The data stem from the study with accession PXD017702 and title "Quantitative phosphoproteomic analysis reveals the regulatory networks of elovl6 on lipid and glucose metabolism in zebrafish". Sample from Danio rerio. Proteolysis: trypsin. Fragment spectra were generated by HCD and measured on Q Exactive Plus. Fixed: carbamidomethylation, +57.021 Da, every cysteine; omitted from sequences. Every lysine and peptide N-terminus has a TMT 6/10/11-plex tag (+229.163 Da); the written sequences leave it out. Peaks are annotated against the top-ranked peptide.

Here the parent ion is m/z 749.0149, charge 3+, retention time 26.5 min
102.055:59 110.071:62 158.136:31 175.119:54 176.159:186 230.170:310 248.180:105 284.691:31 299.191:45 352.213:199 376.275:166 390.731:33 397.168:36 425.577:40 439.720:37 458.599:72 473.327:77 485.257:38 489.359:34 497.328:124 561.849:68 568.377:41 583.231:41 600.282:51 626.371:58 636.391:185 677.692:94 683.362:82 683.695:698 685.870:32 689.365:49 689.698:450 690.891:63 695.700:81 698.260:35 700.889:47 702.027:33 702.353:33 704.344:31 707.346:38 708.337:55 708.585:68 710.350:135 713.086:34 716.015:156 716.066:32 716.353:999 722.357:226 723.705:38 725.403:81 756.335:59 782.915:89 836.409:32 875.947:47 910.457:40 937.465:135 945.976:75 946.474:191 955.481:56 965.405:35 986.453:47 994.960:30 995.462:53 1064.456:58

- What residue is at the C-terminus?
  K, that is, lysine.

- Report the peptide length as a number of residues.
  12 amino acid residues.

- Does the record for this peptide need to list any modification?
  Yes, the peptide carries phosphorylation on S1 and phosphorylation on S5.

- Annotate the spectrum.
  376.275 y1; 636.391 y3; 497.328 y4++; 561.849 y5++; 626.371 y6++; 690.891 y7++; 397.168 b1; 583.231 b3; 698.260 b4; 725.403 y8-H3PO4++; 782.915 y9-H3PO4++; 875.947 y11-H3PO4++; 485.257 b3-H3PO4; 600.282 b4-H3PO4; 756.335 b9-H3PO4++; 716.353 parent-H3PO4+++; 102.055 imm E; 230.170 tag ion

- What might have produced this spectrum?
  1. S[+79.9663]ADDS[+79.9663]EEEKPYK 99%

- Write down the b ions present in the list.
  b1, b3 and b4.

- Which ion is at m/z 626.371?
  m/z 626.371 is identified as y6++, representing the last 6 residues (EEKPYK), charge 2+.

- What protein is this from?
  Heterogeneous nuclear ribonucleoprotein K (hnrnpk, F1QWB4), residues 23 to 34.

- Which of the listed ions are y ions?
  y1, y3, y4, y5, y6 and y7.